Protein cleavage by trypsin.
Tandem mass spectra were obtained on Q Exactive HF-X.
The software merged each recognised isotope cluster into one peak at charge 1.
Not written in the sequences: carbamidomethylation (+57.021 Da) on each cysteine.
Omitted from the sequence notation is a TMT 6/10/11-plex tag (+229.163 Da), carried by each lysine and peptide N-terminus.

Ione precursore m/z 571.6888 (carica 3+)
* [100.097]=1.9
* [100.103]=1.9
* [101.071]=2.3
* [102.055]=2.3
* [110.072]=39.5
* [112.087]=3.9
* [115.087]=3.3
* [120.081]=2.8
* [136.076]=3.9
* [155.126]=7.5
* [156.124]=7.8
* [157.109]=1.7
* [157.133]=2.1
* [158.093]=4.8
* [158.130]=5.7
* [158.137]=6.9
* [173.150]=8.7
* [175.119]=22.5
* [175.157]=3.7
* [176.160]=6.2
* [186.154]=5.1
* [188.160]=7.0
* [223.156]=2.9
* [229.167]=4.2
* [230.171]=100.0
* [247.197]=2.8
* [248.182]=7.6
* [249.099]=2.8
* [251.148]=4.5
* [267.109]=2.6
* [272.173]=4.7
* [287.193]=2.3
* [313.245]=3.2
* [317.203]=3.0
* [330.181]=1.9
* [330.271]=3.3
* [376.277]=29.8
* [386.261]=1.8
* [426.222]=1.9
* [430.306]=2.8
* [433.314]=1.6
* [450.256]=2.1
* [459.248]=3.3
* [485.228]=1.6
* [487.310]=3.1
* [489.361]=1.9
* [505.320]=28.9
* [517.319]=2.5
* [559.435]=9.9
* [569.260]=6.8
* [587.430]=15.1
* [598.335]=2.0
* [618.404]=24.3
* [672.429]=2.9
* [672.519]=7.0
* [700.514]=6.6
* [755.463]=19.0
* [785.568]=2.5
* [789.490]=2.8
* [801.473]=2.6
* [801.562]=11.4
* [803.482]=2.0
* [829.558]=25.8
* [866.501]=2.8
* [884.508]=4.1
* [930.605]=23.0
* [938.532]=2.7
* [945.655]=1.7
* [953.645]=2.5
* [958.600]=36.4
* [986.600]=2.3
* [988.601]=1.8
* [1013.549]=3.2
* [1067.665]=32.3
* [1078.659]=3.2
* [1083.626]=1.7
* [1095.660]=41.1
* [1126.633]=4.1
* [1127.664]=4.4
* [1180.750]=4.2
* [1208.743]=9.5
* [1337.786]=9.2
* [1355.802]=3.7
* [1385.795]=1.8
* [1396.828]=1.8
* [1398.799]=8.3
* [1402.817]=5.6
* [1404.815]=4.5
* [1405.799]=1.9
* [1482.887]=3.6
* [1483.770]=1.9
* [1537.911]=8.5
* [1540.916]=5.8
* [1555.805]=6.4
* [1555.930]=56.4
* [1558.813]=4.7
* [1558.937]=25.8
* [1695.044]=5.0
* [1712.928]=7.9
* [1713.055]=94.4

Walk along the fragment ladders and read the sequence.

Taking the precursor at m/z 571.6888 with its charge of 3+, we get a neutral mass of 1712.045 Da.

y ladder, starting at 19.018 for water plus a proton, read from the C-terminus:
y1 376.277: +357.259 = K(+229.16)
y2 505.320: +129.043 = E
y3 618.404: +113.084 = L/I
y4 755.463: +137.059 = H
y5 884.508: +129.045 = E
y6 1013.549: +129.041 = E
y7 1126.633: +113.084 = L/I
Remainder from the last y ion to MH+: 586.42 = K(+229.16) with the terminal +229.16

b series, read from the N-terminus, starting from a proton (1.007):
b1 587.430: +586.423 = K(+229.16) with the terminal +229.16
b2 700.514: +113.084 = L/I
b3 829.558: +129.044 = E
b4 958.600: +129.042 = E
b5 1095.660: +137.060 = H
b6 1208.743: +113.083 = L/I
b7 1337.786: +129.043 = E
From the last b ion to the whole peptide (MH+ - H2O): 357.26 = K(+229.16)

With a calculated mass of 1712.044 Da, KLEEHLEK is the matched peptide. Caveat: nothing in these steps tells L from I.

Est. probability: 99%
Peaks accounted for: 102.055 -> imm E, 110.072 -> imm H, 230.171 -> tag ion, 376.277 -> y(1), 487.310 -> y(2)-18, 505.320 -> y(2), 559.435 -> a(1), 587.430 -> b(1), 618.404 -> y(3), 672.519 -> a(2), 700.514 -> b(2), 755.463 -> y(4), 801.562 -> a(3), 829.558 -> b(3), 866.501 -> y(5)-18, 884.508 -> y(5), 930.605 -> a(4), 958.600 -> b(4), 1013.549 -> y(6), 1067.665 -> a(5), 1095.660 -> b(5), 1126.633 -> y(7), 1180.750 -> a(6), 1208.743 -> b(6), 1337.786 -> b(7), 1713.055 -> prec